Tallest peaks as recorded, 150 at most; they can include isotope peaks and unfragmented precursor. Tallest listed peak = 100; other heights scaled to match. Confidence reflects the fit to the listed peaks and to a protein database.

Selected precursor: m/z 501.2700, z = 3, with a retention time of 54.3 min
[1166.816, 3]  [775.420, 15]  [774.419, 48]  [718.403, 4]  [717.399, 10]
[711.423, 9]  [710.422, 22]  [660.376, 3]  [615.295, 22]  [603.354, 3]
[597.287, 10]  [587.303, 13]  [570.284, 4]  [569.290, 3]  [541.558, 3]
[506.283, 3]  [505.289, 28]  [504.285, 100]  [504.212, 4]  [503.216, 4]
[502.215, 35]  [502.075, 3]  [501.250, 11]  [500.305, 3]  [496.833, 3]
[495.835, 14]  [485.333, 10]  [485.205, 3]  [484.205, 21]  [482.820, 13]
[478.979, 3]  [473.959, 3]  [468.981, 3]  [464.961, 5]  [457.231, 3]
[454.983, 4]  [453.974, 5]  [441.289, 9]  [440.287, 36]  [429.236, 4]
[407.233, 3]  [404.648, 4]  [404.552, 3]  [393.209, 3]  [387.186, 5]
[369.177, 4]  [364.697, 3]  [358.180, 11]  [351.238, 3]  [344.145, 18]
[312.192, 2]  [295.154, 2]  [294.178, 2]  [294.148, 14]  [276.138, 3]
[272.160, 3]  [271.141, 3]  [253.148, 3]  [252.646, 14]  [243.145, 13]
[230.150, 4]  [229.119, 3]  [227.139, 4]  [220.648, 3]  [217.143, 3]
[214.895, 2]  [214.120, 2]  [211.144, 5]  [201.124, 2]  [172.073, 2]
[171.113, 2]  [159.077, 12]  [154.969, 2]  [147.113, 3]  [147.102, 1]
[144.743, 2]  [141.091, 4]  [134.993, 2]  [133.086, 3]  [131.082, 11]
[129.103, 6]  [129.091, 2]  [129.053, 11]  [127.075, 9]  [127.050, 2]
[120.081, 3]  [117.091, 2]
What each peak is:
147.113  y1 +K
294.148  y2 +M[Oxidation]
407.233  y3 +L
504.285  y4 +P
252.646  y4++
603.354  y5 +V
660.376  y6 +G
717.399  y7 +G
774.419  y8 +G
159.077  b2 +SA
272.160  b3 +L
387.186  b4 +D
615.295  b6 +DI
129.103  y1-H2O
230.150  y2-CH4SO
276.138  y2-H2O
440.287  y4-CH4SO
220.648  y4-CH4SO++
710.422  y8-CH4SO
369.177  b4-H2O
484.205  b5-H2O
597.287  b6-H2O
131.082  a2
587.303  a6
171.113  internal LG
172.073  internal GGG
201.124  internal LD-CO
211.144  internal PL
214.120  internal GGV
229.119  internal LD
271.141  internal GGGV
344.145  internal LDD
358.180  internal PLM[Oxidation]
457.231  internal LDDI
253.148  y4++ isotope
295.154  y2 isotope
441.289  y4-CH4SO isotope
485.205  b5-H2O isotope
505.289  y4 isotope
711.423  y8-CH4SO isotope
718.403  y7 isotope
775.420  y8 isotope
First choice: SALDDILGGGVPLM[Oxidation]K (confident, 99%)
Modifications: oxidation on M14
Calculated monoisotopic mass: 1500.7858 Da
Explained intensity: 69%
Protein: DNA repair protein RAD51 homolog 3 (RAD51C, O43502)
Protein positions: 105-119
Protein's organism: Homo sapiens

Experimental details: Organism of origin: Homo sapiens. These are HCD spectra.